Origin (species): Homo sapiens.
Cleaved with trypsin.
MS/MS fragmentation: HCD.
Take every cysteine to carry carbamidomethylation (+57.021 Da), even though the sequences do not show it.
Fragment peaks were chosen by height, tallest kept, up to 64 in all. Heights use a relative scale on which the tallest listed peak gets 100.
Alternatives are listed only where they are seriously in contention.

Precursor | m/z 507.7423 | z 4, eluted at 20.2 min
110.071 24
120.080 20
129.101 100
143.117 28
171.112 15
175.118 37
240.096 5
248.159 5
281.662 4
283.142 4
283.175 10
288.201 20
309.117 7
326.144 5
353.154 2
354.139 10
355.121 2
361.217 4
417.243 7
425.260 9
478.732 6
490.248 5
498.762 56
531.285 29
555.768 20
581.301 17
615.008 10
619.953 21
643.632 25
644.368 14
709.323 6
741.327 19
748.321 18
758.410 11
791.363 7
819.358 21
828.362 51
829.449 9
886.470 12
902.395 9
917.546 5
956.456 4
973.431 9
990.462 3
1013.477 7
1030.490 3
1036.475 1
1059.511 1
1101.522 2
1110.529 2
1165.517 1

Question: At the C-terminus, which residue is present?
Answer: R, arginine.

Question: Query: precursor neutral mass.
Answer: First m/z − 1.00728, then × 4: 2026.940 Da.

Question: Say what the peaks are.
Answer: y1 +R = 175.118, y3 +SV = 361.217, y5 +GY = 581.301, y6 +C = 741.327, y7 +S = 828.362, y8 +K = 956.456, y8++ = 478.732, y9 +G = 1013.477, y10 +P = 1110.529, y10++ = 555.768, y14++ = 791.363, y16+++ +FE = 619.953, y17+++ +A = 643.632, b2 +VA = 171.112, a2 = 143.117, int PGK = 283.175, immonium F = 120.080

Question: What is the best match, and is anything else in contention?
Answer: VAFERGEEPGKSCGYSVR
Conf.: 0.99

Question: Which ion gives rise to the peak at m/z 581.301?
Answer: The peak at m/z 581.301 is y5: the last 5 residues (GYSVR), charge 1+.

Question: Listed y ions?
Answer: y1, y3, y5, y6, y7, y8, y9, y10, y14, y16 and y17.

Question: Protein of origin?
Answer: ATP-dependent RNA helicase A (DHX9, Q08211), residues 457 to 474.